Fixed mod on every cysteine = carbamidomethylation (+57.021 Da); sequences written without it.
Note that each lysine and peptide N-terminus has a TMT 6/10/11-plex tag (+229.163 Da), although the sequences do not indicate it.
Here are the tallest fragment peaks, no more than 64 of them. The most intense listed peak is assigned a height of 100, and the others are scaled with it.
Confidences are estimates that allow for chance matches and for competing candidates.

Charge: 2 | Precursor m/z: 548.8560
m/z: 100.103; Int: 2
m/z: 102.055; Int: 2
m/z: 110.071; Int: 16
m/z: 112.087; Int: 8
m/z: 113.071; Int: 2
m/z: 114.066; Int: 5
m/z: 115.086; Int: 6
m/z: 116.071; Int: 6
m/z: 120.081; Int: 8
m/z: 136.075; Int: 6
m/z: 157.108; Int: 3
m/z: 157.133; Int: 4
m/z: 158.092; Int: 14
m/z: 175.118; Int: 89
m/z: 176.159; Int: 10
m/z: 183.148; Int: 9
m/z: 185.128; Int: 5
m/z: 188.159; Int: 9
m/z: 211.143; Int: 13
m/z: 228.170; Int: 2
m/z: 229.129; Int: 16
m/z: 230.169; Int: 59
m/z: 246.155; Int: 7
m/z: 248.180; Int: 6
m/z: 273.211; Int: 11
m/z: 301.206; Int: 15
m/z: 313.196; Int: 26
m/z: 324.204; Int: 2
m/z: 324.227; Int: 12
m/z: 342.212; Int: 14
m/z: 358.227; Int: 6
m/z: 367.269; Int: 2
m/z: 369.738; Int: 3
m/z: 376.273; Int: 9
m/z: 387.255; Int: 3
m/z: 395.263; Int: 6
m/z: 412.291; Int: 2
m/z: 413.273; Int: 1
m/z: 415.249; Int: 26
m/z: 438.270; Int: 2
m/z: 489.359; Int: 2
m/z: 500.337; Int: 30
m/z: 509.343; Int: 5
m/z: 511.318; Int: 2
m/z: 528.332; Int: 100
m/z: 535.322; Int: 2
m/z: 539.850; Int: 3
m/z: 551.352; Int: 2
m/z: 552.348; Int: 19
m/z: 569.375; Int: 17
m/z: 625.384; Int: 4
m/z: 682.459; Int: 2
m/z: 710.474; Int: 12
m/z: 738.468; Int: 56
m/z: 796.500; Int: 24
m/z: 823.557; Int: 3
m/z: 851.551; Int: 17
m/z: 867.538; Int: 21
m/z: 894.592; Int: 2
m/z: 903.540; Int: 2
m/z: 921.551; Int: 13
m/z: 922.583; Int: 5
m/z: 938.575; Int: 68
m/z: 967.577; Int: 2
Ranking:
1) AGGIPLLAR	confident, 99%
Bonds covered: 8 of 8
Ion assignments: {"R-NH3 immonium": 112.087, "y1-H2O": 157.108, "LA-CO internal": 157.133, "y1-NH3": 158.092, "y1": 175.118, "IP-CO internal": 183.148, "LA internal": 185.128, "IP internal": 211.143, "y2-NH3": 229.129, "cleaved tag": 230.169, "y2": 246.155, "a1": 273.211, "b1": 301.206, "IPL internal": 324.227, "y3-NH3": 342.212, "b2": 358.227, "a3": 387.255, "PLLA internal": 395.263, "b3": 415.249, "a4": 500.337, "b4": 528.332, "p-H2O^2": 539.850, "y5-NH3": 552.348, "y5": 569.375, "b5": 625.384, "y6": 682.459, "a6": 710.474, "b6": 738.468, "y8": 796.500, "a7": 823.557, "b7": 851.551, "a8": 894.592, "b8": 922.583}

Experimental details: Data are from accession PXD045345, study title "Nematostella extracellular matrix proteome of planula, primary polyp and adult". The sample analysed here came from Nematostella vectensis. Cleaved with trypsin. Instrument: Q Exactive.